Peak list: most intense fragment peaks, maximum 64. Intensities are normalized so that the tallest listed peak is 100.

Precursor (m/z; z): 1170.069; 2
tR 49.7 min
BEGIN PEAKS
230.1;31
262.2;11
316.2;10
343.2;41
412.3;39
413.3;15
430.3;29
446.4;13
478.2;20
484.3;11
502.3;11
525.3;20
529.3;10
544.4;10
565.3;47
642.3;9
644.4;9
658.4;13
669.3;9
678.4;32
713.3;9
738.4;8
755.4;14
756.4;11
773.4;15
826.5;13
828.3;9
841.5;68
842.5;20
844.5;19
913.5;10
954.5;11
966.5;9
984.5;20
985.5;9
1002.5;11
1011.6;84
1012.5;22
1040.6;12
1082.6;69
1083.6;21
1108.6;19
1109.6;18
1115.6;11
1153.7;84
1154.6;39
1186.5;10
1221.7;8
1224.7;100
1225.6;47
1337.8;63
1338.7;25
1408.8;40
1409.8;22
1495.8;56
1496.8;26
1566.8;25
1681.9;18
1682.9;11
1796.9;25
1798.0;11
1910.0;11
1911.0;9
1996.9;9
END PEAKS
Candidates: {"NDLSLDDASALAAAGIYLSSEDK": "99%"}
Chemical formula: C99H159N25O40
Calculated monoisotopic mass: 2338.1176 Da
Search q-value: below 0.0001
Species: Nitrosopumilus maritimus
Measured neutral mass: 2338.123 Da
Order taken from the database: N1-D2, S20-E21, D22-K23
What each peak is:
BEGIN PEAKS
230.1;31 = b2
262.2;11 = y2
316.2;10 = unknown
343.2;41 = b3
412.3;39 = b4-H2O
413.3;15 = unknown
430.3;29 = b4
446.4;13 = unknown
478.2;20 = y4
484.3;11 = unknown
502.3;11 = unknown
525.3;20 = b5-H2O
529.3;10 = unknown
544.4;10 = unknown
565.3;47 = y5
642.3;9 = unknown
644.4;9 = unknown
658.4;13 = b6
669.3;9 = unknown
678.4;32 = y6
713.3;9 = unknown
738.4;8 = unknown
755.4;14 = b7-H2O
756.4;11 = unknown
773.4;15 = b7
826.5;13 = b8-H2O
828.3;9 = unknown
841.5;68 = y7
842.5;20 = y7+i
844.5;19 = b8
913.5;10 = b9-H2O
954.5;11 = y8
966.5;9 = unknown
984.5;20 = b10-H2O
985.5;9 = unknown
1002.5;11 = b10
1011.6;84 = y9
1012.5;22 = y9+i
1040.6;12 = unknown
1082.6;69 = y10
1083.6;21 = y10+i
1108.6;19 = unknown
1109.6;18 = unknown
1115.6;11 = b11
1153.7;84 = y11
1154.6;39 = y11+i
1186.5;10 = b12
1221.7;8 = unknown
1224.7;100 = y12
1225.6;47 = y12+i
1337.8;63 = y13
1338.7;25 = y13+i
1408.8;40 = y14
1409.8;22 = y14+i
1495.8;56 = y15
1496.8;26 = y15+i
1566.8;25 = y16
1681.9;18 = y17
1682.9;11 = y17+i
1796.9;25 = y18
1798.0;11 = y18+i
1910.0;11 = y19
1911.0;9 = y19+i
1996.9;9 = y20
END PEAKS

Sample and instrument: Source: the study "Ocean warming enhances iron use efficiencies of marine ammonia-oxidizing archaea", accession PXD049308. Biological source: Nitrosopumilus maritimus SCM1. Digestion enzyme: trypsin. MS instrument: Orbitrap Fusion. Expect fragment mass errors of up to 0.5 m/z.